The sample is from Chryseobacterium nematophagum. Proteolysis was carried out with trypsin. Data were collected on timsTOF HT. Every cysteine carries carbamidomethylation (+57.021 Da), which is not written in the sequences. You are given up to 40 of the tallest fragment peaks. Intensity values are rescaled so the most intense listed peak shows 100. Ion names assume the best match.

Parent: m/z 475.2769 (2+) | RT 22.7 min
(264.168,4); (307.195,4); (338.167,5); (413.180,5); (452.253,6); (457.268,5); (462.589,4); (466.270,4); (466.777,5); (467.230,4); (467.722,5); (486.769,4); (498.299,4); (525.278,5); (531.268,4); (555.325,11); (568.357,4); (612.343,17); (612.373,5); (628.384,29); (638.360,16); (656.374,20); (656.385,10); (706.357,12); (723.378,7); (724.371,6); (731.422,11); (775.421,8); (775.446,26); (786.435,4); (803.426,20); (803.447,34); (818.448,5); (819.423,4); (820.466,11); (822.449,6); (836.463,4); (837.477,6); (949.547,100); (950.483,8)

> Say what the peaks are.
{"452.25": "y4", "723.38": "y6", "836.46": "y7", "498.30": "b4", "555.33": "b5", "656.37": "b6", "803.45": "b7", "706.36": "y6-NH3", "818.45": "y7-H2O", "638.36": "b6-H2O", "775.45": "a7", "466.27": "precursor-H2O++", "949.55": "precursor"}

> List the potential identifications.
LLRN(+0.98)GTFK
Certainty: 99%
Next best: nothing close

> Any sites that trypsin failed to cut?
1 altogether: after R3.

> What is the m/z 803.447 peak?
Identity of m/z 803.447: b7 - the first 7 residues (LLRNGTF), charge 1+.

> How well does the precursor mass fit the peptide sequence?
The calculated value is m/z 475.2769, and the resulting error is 0.0 ppm.